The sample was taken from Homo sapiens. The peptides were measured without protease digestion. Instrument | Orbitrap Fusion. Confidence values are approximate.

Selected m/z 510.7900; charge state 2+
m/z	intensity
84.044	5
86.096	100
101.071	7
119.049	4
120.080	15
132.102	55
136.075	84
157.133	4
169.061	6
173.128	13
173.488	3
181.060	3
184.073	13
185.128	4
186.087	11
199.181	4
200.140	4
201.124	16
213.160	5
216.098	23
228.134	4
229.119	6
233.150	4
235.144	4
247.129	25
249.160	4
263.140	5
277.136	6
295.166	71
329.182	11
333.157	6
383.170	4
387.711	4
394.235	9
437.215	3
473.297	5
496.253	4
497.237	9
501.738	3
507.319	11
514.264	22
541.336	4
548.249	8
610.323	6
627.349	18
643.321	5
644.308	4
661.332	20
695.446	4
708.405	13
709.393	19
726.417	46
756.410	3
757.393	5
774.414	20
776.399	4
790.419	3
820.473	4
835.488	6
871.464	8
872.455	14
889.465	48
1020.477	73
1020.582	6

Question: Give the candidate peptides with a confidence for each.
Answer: GQTNILVYI
Reliability: almost certain

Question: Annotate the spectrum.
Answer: Imm-Q-NH3 = 84.044, Imm-L/I = 86.096, Imm-Q = 101.071, y1 = 132.102, Imm-Y = 136.075, b2-NH3 = 169.061, b2 = 186.087, NI-CO internal = 200.140, LV internal = 213.160, TN internal = 216.098, NI internal = 228.134, VY-CO internal = 235.144, VY internal = 263.140, y2 = 295.166, TNI internal = 329.182, b4-H2O = 383.170, y3 = 394.235, b5-H2O = 496.253, b5-NH3 = 497.237, y4 = 507.319, b5 = 514.264, b6-NH3 = 610.323, b6 = 627.349, b7-H2O = 708.405, b7-NH3 = 709.393, b7 = 726.417, y7 = 835.488, b8-H2O = 871.464, b8-NH3 = 872.455

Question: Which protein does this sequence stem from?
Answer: Magnesium transporter NIPA2 (NIPA2, Q8N8Q9), residues 174 to 182 (not unique: other genes encoding it, 1).

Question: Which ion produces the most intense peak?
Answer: m/z 86.096 is due to Imm-L/I, that is, the immonium ion of leucine or isoleucine.